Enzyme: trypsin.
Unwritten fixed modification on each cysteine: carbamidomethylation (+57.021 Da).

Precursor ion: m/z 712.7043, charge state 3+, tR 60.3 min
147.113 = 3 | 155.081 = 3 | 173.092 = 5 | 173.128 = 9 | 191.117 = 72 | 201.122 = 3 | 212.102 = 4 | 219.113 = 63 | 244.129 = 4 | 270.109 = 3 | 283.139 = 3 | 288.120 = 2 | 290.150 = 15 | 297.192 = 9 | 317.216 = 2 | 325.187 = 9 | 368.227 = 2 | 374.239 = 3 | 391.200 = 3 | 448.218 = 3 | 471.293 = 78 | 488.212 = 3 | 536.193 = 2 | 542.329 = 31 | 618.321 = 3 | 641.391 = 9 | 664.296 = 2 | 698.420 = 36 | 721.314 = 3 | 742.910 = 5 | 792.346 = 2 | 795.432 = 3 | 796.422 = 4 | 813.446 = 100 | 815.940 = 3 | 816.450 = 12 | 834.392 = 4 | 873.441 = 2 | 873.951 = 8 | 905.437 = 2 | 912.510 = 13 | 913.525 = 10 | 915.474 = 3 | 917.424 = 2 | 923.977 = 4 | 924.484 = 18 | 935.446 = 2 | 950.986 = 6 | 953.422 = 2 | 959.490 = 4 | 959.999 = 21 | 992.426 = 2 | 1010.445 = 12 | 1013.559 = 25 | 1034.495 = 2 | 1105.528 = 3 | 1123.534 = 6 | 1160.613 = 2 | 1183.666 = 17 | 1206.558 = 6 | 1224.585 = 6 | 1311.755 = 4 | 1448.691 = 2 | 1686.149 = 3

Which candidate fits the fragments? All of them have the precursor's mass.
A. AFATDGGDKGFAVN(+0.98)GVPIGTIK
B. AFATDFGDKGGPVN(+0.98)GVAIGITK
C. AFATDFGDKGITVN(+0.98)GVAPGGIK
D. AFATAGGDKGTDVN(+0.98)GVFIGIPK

C.

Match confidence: confident
Identified fragments: 147.113 y1, 155.081 internal PG, 173.092 internal AT, 173.128 internal TV-CO, 191.117 a2, 201.122 internal TV, 212.102 internal PGG, 219.113 b2, 244.129 internal DK, 270.109 internal ATD-H2O, 283.139 internal APGG, 288.120 internal ATD, 290.150 b3, 317.216 y3, 325.187 internal GVAP, 374.239 y4, 391.200 b4, 448.218 internal FGDK, 471.293 y5, 488.212 b5-H2O, 542.329 y6, 641.391 y7, 698.420 y8, 796.422 y9-NH3, 813.446 y9, 815.940 y17 2+, 873.441 y18 2+, 912.510 y10, 915.474 y19-NH3 2+, 923.977 y19 2+, 950.986 y20-NH3 2+, 953.422 b9, 959.490 y20 2+, 1010.445 b10, 1013.559 y11, 1105.528 b11-H2O, 1123.534 b11, 1183.666 y13, 1206.558 b12-H2O, 1224.585 b12, 1311.755 y14